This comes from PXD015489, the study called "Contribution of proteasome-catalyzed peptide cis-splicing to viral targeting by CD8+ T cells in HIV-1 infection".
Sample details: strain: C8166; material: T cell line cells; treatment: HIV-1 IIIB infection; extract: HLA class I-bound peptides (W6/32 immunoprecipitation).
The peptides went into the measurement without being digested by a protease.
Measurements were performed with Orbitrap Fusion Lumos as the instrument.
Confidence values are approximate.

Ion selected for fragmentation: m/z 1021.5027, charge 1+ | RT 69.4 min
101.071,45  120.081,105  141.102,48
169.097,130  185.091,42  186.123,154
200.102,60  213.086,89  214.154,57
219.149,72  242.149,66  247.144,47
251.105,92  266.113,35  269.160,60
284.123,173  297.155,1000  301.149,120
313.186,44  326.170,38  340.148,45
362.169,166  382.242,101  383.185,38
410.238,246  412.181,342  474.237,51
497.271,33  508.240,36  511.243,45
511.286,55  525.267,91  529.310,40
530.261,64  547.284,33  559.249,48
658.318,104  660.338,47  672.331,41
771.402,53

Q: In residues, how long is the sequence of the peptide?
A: 9 amino acid residues.

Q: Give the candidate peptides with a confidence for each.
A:
  FVDPAQITM - 99%

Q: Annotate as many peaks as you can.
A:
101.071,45[Q immonium]  120.081,105[F immonium]  141.102,48[unknown]
169.097,130[unknown]  185.091,42[unknown]  186.123,154[unknown]
200.102,60[unknown]  213.086,89[unknown]  214.154,57[unknown]
219.149,72[a2]  242.149,66[unknown]  247.144,47[b2]
251.105,92[y2]  266.113,35[unknown]  269.160,60[unknown]
284.123,173[unknown]  297.155,1000[unknown]  301.149,120[unknown]
313.186,44[unknown]  326.170,38[unknown]  340.148,45[unknown]
362.169,166[b3]  382.242,101[unknown]  383.185,38[unknown]
410.238,246[unknown]  412.181,342[unknown]  474.237,51[y4-H2O]
497.271,33[unknown]  508.240,36[unknown]  511.243,45[unknown]
511.286,55[unknown]  525.267,91[unknown]  529.310,40[unknown]
530.261,64[b5]  547.284,33[unknown]  559.249,48[unknown]
658.318,104[b6]  660.338,47[y6]  672.331,41[unknown]
771.402,53[b7]

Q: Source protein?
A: Ribonucleoside-diphosphate reductase large subunit (RRM1, P23921), residues 33 to 41.

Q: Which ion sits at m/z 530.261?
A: The peak at m/z 530.261 is the ion b5, which here means the first 5 residues (FVDPA), charge 1+.

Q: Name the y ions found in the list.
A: y2 and y6.